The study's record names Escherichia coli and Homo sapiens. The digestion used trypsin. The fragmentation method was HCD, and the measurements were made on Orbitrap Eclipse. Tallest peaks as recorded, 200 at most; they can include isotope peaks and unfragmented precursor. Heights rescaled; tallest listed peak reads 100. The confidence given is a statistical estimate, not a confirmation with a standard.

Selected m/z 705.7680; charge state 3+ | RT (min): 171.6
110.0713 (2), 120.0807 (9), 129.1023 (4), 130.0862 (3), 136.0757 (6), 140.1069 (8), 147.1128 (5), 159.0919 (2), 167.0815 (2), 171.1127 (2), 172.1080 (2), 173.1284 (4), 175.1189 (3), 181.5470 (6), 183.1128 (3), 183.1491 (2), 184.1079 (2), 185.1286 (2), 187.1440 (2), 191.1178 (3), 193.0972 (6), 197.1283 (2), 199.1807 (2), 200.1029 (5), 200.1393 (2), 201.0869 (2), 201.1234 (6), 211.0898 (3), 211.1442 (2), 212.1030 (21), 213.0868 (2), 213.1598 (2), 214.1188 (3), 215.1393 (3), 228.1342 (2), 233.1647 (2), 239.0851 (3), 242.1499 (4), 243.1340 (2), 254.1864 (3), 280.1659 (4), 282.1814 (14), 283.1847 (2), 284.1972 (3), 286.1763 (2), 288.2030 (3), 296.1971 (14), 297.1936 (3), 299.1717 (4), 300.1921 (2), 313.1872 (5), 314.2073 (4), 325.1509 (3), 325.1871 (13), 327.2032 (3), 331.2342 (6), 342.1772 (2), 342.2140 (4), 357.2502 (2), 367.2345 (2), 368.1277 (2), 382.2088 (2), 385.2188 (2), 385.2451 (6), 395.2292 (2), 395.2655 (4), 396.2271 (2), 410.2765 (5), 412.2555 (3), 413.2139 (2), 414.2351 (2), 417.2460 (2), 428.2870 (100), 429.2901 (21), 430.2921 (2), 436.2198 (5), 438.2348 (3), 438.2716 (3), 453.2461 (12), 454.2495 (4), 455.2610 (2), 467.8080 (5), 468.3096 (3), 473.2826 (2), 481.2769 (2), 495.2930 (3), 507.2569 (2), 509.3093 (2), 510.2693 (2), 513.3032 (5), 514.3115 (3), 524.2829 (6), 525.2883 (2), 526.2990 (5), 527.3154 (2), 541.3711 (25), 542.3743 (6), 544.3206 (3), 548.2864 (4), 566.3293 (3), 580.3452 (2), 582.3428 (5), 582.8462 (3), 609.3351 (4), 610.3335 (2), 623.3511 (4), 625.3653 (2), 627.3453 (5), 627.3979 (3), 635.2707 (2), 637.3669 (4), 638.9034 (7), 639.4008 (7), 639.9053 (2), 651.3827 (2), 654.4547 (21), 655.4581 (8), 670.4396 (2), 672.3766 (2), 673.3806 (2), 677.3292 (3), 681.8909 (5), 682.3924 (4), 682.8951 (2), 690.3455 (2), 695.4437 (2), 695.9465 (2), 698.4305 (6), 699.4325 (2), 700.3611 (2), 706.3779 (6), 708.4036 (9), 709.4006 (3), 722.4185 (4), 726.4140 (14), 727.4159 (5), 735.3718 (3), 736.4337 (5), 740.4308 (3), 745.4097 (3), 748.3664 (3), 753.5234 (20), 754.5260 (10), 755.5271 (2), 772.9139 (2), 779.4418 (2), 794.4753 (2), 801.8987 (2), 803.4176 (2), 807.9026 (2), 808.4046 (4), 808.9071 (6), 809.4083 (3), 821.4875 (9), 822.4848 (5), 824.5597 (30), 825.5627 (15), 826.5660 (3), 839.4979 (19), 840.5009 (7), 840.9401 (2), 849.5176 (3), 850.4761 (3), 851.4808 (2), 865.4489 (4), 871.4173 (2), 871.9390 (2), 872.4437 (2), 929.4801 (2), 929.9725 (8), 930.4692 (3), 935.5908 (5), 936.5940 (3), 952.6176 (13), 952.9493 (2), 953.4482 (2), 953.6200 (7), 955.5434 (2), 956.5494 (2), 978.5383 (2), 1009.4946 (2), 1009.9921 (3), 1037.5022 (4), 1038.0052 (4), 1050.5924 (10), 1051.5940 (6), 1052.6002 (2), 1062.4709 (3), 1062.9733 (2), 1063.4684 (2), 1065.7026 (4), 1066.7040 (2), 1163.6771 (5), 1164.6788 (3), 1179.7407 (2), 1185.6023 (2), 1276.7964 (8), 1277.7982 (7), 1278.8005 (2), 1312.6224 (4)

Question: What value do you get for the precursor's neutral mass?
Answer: Using (m/z − 1.00728) × 3, the mass is 2114.282 Da.

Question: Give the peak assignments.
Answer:
129.1023	y1-H2O
130.0862	y1-NH3
147.1128	y1
171.1127	int. AV
172.1080	int. AQ-CO
173.1284	a2
183.1128	b2-H2O
183.1491	int. LP-CO
184.1079	int. PN-CO
185.1286	int. IA
187.1440	int. TI-CO
197.1283	int. TI-H2O
200.1029	int. AQ
200.1393	int. NI-CO
201.1234	b2
211.1442	int. LP
212.1030	int. PN
213.1598	int. VL
214.1188	int. GGV
215.1393	int. TI
228.1342	int. NI
242.1499	int. IQ
254.1864	int. PK[+56.0262]-CO
282.1814	int. PK[+56.0262]
283.1847	int. PK[+56.0262] M+1
284.1972	int. AVL
286.1763	int. TIA
296.1971	b3-H2O
299.1717	int. QAV
313.1872	int. IAQ
314.2073	b3
325.1871	int. LPN
327.2032	int. GGVL
331.2342	y2
342.1772	int. QGGV
357.2502	a4
367.2345	b4-H2O
385.2451	b4
395.2655	int. LPK[+56.0262]
410.2765	y3-H2O
412.2555	int. IQAV
414.2351	int. TIAQ
428.2870	y3
429.2901	y3 M+1
430.2921	y3 M+2
438.2716	int. LPNI
453.2461	int. PNIQ
454.2495	int. PNIQ M+1
495.2930	b5-H2O
513.3032	b5
514.3115	b5 M+1
524.2829	int. PNIQA
525.2883	int. PNIQA M+1
541.3711	y4
542.3743	y4 M+1
609.3351	b7-H2O
610.3335	b7-H2O M+1
623.3511	int. PNIQAV
627.3453	b7
638.9034	y11++
639.4008	y11++ M+1
639.9053	y11++ M+2
654.4547	y5
655.4581	y5 M+1
695.4437	y12++
695.9465	y12++ M+1
708.4036	b8-H2O
709.4006	b8-H2O M+1
726.4140	b8
727.4159	b8 M+1
753.5234	y6
754.5260	y6 M+1
755.5271	y6 M+2
821.4875	b9-H2O
822.4848	b9-H2O M+1
824.5597	y7
825.5627	y7 M+1
826.5660	y7 M+2
839.4979	b9
840.5009	b9 M+1
935.5908	y8-NH3
936.5940	y8-NH3 M+1
952.6176	y8
953.6200	y8 M+1
1050.5924	b11
1051.5940	b11 M+1
1052.6002	b11 M+2
1065.7026	y9
1066.7040	y9 M+1
1163.6771	b12
1164.6788	b12 M+1
1179.7407	y10
1276.7964	y11
1277.7982	y11 M+1
1278.8005	y11 M+2

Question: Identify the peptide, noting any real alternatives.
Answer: VTIAQGGVLPNIQAVLLPK[+56.0262]K
Est. probability: 90%
Runners-up: none

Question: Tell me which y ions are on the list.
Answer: y1, y2, y3, y4, y5, y6, y7, y8, y9, y10, y11 and y12.

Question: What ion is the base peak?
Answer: Peak m/z 428.2870 -> y3: the last 3 residues (PKK), charge 1+.

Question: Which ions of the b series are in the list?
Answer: b2, b3, b4, b5, b7, b8, b9, b11 and b12.